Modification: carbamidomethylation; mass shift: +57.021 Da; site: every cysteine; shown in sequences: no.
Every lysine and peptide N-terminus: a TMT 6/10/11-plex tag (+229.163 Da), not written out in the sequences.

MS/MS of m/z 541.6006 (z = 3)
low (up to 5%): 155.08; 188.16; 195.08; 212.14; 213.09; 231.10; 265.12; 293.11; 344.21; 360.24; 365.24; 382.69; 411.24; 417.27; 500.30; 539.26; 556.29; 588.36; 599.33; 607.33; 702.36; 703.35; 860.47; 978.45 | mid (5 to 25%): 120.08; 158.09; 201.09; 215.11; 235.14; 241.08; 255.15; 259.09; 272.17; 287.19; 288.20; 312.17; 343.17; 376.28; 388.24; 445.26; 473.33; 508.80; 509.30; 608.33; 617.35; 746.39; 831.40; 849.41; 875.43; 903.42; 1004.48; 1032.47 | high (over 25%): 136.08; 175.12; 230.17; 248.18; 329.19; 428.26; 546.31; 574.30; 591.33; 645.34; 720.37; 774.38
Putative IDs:
1) GTGEAEEEYVGPR: high, 99%
Mods: only the fixed ones
Monoisotopic mass: 1621.7787 Da
Intensity explained: 80%
Bonds covered: 12 of 12
Protein match: Bystin (BYSL, Q13895)
Protein positions: 41-53
Species: Homo sapiens
Peak annotations:
136.08	imm Y
155.08	int(GP)
158.09	y1-17
175.12	y1
201.09	int(EA)
230.17	intact tag
231.10	int(EE-28)
241.08	int(EE-18)
255.15	y2-17
259.09	int(EE)
265.12	int(EY-28)
272.17	y2
287.19	b1
293.11	int(EY)
312.17	y3-17
329.19	y3
360.24	a2
388.24	b2
411.24	y4-17
417.27	a3
428.26	y4
445.26	b3
546.31	a4
556.29	b4-18
574.30	b4
591.33	y5
617.35	a5
645.34	b5
702.36	y6-18
703.35	y6-17
720.37	y6
746.39	a6
774.38	b6
831.40	y7-18
849.41	y7
875.43	a7
903.42	b7
978.45	y8
1004.48	a8
1032.47	b8

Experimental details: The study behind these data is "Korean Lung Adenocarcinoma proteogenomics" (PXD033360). The biological material was derived from Homo sapiens. Conditions of this sample: material: lung tissue; clinical group: never-smoker lung adenocarcinoma without EGFR or ALK alteration; extract: tryptic peptides, high-pH reversed-phase fraction, global proteome; fraction: 20. The peptides come from proteins digested with trypsin. Peptides were fragmented with HCD and the spectra were recorded on Q Exactive.